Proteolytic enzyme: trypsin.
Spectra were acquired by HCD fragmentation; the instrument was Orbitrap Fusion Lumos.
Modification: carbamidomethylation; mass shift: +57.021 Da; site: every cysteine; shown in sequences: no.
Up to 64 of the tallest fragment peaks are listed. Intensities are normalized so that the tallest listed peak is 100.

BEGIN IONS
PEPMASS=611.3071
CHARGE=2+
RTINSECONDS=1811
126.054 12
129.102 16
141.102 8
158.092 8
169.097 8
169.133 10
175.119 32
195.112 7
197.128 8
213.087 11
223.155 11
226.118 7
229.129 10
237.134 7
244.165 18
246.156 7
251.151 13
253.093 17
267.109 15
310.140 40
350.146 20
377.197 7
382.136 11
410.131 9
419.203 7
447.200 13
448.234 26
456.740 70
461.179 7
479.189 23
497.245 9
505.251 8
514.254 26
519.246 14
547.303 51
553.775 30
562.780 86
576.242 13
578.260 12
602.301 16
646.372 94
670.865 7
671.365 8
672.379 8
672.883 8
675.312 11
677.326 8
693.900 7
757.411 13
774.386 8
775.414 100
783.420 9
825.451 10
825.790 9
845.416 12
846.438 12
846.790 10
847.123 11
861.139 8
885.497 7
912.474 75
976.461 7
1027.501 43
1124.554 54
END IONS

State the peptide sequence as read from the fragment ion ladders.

The precursor ion (m/z 611.3071, charge 2+) has a neutral mass of 1220.600 Da.

Beginning at water plus a proton (19.018), read the y ions from the C-terminus:
y1 175.119: +156.101 = R
y2 246.156: +71.037 = A
y3 377.197: +131.041 = M
y4 448.234: +71.037 = A
y5 547.303: +99.069 = V
y6 646.372: +99.069 = V
y7 775.414: +129.042 = E
y8 912.474: +137.060 = H
y9 1027.501: +115.027 = D
y10 1124.554: +97.053 = P
The whole peptide (MH+) lies 97.05 above the last y ion, matching P

b ions: N-terminus first, starting mass one proton (1.007):
b2 195.112: +194.105 = maybe P + P
b3 310.140: +115.028 = D
b4 447.200: +137.060 = H
b5 576.242: +129.042 = E
b6 675.312: +99.070 = V
b7 774.386: +99.074 = V
b8 845.416: +71.030 = A
b9 976.461: +131.045 = M
Last b ion to MH+ minus water: 227.14 = possibly A + R, or L/I + N, or Q + V (order not shown)

Sequence matched: PPDHEVVAMAR (theoretical mass 1220.597 Da).

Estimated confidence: 99%
Fragment ions: 158.092 y(1)-NH3; 175.119 y(1); 195.112 b(2); 213.087 PD internal; 229.129 y(2)-NH3; 246.156 y(2); 253.093 DH internal; 267.109 HE internal; 310.140 b(3); 350.146 PDH internal; 377.197 y(3); 382.136 DHE internal; 419.203 a(4); 447.200 b(4); 448.234 y(4); 456.740 y(8)++; 479.189 PDHE internal; 505.251 y(9)-H2O++; 514.254 y(9)++; 547.303 y(5); 553.775 y(10)-H2O++; 562.780 y(10)++; 576.242 b(5); 578.260 PDHEV internal; 602.301 parent-H2O++; 646.372 y(6); 675.312 b(6); 677.326 PDHEVV internal; 774.386 b(7); 775.414 y(7); 845.416 b(8); 912.474 y(8); 976.461 b(9); 1027.501 y(9); 1124.554 y(10)